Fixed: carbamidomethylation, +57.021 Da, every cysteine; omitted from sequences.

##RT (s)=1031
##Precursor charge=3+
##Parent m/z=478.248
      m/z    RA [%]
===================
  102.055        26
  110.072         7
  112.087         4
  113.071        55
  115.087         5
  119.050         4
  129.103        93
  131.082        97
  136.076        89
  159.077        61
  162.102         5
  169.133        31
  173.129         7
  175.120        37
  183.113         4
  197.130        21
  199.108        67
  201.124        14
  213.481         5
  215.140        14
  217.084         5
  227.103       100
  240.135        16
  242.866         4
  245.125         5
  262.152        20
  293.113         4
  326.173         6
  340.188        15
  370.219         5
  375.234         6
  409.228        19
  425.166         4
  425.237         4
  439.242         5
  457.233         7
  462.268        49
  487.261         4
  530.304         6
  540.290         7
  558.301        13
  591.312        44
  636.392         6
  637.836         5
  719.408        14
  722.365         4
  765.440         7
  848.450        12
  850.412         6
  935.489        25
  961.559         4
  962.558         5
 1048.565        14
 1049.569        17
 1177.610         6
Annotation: 175.120 y1 | 262.152 y2 | 375.234 y3 | 462.268 y4 | 591.312 y5 | 719.408 y6 | 848.450 y7 | 935.489 y8 | 1048.565 y9 | 1177.610 y10 | 637.836 y11++ | 159.077 b2 | 245.125 y2-NH3 | 131.082 a2 | 340.188 internal PEL | 102.055 Imm-E | 112.087 Imm-R-NH3 | 1049.569 y9 13C
Call: GTPELSEKESLSR
Estimated confidence: 99%
Other candidates: none in contention
Share of listed intensity explained: 41%; Bond coverage: 11 of 12; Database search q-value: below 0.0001; Measured neutral mass: 1431.722 Da; Order not shown by the fragments: G1-T2

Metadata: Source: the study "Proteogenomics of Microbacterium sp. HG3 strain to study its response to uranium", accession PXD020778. In terms of species, the sample is from Microbacterium sp. Recorded for this sample: strain: HG3. Protease used: trypsin. Mass spectrometer used: Q Exactive HF.